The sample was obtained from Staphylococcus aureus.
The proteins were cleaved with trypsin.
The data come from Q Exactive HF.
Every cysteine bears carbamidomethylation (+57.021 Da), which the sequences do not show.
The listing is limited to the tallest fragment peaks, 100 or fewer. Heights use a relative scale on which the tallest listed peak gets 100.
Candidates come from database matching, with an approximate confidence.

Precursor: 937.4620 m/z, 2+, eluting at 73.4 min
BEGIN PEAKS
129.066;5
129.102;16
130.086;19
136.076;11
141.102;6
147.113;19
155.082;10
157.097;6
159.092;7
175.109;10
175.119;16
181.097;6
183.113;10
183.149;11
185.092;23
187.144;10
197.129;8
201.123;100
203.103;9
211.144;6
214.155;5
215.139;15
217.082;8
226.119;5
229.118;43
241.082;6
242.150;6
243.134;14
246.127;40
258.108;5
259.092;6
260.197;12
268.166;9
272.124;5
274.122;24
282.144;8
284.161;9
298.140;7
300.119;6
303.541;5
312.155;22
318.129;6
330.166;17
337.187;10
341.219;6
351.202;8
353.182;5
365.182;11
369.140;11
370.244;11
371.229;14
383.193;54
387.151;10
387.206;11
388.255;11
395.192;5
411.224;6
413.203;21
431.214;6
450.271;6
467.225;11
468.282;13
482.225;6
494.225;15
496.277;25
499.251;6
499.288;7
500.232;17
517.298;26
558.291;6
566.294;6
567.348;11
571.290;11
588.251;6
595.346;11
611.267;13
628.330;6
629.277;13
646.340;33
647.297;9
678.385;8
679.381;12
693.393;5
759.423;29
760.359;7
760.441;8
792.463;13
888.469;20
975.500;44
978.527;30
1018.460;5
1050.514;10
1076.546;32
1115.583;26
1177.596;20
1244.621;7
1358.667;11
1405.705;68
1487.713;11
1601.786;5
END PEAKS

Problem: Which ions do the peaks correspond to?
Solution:
246.13	a2+
978.53	y8+
1115.58	y9+
274.12	b2+
175.12	y1+
792.46	y6+
679.38	y5+
467.23	y3+
1487.71	y12+
1358.67	y11+
136.08	imm Y
387.21	b3+
1244.62	y10+
558.29	y9++
566.29	y4+

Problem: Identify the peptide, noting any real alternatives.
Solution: CLLENEHGEILVYER
Match confidence: 99%

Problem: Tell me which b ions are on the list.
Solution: b2 and b3.

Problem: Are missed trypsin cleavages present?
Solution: Missed sites: 0.

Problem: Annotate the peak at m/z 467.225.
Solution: Ion: y3+. m/z: 467.225. Corresponds to the last 3 residues (YER), charge 1+.